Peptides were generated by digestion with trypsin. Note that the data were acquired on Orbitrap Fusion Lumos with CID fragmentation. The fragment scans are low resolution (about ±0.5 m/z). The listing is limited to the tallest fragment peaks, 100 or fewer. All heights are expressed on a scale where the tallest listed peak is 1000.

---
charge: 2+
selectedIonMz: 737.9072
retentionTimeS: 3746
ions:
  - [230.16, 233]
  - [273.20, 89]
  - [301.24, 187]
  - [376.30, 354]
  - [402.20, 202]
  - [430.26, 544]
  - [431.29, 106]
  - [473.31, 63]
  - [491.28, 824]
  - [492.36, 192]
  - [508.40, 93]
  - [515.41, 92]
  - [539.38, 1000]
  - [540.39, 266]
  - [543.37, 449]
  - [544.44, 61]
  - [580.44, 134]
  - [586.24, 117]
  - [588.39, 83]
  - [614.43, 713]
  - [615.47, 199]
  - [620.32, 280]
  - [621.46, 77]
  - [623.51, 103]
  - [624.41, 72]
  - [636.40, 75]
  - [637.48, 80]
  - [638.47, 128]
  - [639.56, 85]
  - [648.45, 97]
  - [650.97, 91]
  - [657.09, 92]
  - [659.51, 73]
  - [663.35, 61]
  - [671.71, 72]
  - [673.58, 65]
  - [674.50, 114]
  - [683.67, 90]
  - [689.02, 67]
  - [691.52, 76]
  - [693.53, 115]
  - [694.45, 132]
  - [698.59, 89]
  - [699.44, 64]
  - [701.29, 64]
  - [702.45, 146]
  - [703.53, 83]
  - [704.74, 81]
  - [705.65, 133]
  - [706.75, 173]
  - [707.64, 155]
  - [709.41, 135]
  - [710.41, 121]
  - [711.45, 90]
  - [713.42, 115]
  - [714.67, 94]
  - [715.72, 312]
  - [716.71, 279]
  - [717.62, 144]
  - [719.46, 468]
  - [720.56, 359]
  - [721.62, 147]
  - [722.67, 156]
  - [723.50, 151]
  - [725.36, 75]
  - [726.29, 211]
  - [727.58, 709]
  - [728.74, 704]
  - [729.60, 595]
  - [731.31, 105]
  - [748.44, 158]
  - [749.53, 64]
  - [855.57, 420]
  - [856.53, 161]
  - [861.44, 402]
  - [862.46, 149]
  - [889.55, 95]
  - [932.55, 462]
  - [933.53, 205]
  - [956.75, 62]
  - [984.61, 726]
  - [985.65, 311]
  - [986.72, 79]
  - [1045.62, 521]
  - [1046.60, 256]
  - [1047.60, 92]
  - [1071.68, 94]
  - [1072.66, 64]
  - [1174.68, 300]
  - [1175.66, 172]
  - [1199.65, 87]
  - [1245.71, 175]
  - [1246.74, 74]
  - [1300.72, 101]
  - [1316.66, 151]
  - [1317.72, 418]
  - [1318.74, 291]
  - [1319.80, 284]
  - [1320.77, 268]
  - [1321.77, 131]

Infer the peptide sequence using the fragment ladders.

The precursor sits at m/z 737.9072 with charge 2+, so the neutral mass is 1473.800 Da.

Beginning at water plus a proton (19.018), read the y ions from the C-terminus:
y(n) 491.28: +472.26 = a gap that may be D + K(+229.16) (this step gives no order)
y(n) 620.32: +129.04 = E
y(n) 748.44: +128.12 = Q
y(n) 861.44: +113.00 = L/I
y(n) 932.55: +71.11 = A
y(n) 1045.62: +113.07 = L/I
y(n) 1174.68: +129.06 = E
MH+ exceeds the last y ion by 300.13, corresponding to A with the terminal +229.16

b series, N-terminal residue first, counted from a proton (1.007):
b1 301.24: +300.23 = A with the terminal +229.16
b2 430.26: +129.02 = E
b3 543.37: +113.11 = L/I
b4 614.43: +71.06 = A
b5 727.58: +113.15 = L/I
b6 855.57: +127.99 = Q
b7 984.61: +129.04 = E
b8 1071.68: +87.07 = S
b9 1199.65: +127.97 = Q
b10 1300.72: +101.07 = T
Last b -> MH+ - H2O (whole peptide): 156.08 = R

The matching sequence is (tmt)-AELALQESQTR, which has a calculated mass of 1473.799 Da. Note that the steps do not separate L from I.

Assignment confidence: 0.99
Explained peaks: 273.20 (a1) | 301.24 (b1) | 430.26 (b2) | 473.31 (y4-18) | 491.28 (y4) | 492.36 (y4 13C) | 515.41 (a3) | 543.37 (b3) | 544.44 (b3 13C) | 614.43 (b4) | 615.47 (b4 13C) | 620.32 (y5) | 621.46 (y5 13C) | 709.41 (b5-18) | 727.58 (b5) | 748.44 (y6) | 749.53 (y6 13C) | 855.57 (b6) | 856.53 (b6 13C) | 861.44 (y7) | 862.46 (y7 13C) | 932.55 (y8) | 933.53 (y8 13C) | 984.61 (b7) | 985.65 (b7 13C) | 1045.62 (y9) | 1046.60 (y9 13C) | 1071.68 (b8) | 1072.66 (b8 13C) | 1174.68 (y10) | 1175.66 (y10 13C) | 1199.65 (b9) | 1300.72 (b10)